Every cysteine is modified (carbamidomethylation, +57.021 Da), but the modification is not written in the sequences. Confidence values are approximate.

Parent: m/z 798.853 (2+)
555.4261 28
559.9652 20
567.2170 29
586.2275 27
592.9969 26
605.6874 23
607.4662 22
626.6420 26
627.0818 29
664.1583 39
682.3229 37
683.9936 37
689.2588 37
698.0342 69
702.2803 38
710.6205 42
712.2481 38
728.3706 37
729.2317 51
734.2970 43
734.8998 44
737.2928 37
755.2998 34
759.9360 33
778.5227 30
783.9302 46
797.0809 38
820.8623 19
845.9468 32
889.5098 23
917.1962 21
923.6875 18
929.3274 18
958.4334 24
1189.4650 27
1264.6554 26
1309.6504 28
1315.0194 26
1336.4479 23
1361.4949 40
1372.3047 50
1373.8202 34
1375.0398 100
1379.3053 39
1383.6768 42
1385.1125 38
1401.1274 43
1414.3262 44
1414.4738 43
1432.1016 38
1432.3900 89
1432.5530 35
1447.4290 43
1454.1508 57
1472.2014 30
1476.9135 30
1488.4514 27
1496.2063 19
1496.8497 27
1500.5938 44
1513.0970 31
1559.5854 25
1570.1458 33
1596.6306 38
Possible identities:
  GP[+15.9949]QGP[+15.9949]P[+15.9949]GP[+15.9949]GGEAGNQGR (0.35)
  another sequence or form (0.65)
Peak assignments: 958.43: y10; 734.30: b8-H2O

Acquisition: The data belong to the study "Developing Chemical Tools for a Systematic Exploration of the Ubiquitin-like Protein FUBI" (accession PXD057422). The sample is from Homo sapiens. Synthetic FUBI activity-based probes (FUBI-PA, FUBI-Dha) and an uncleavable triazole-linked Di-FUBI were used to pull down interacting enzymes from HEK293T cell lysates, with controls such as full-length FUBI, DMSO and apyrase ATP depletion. Sample details: strain: HEK293T; material: cell lysate pulldown; extract: neutravidin affinity pulldown. Protein cleavage by trypsin. Acquisition was done on Orbitrap Exploris 480. Charge deconvolution was applied to those fragments whose charge was readable.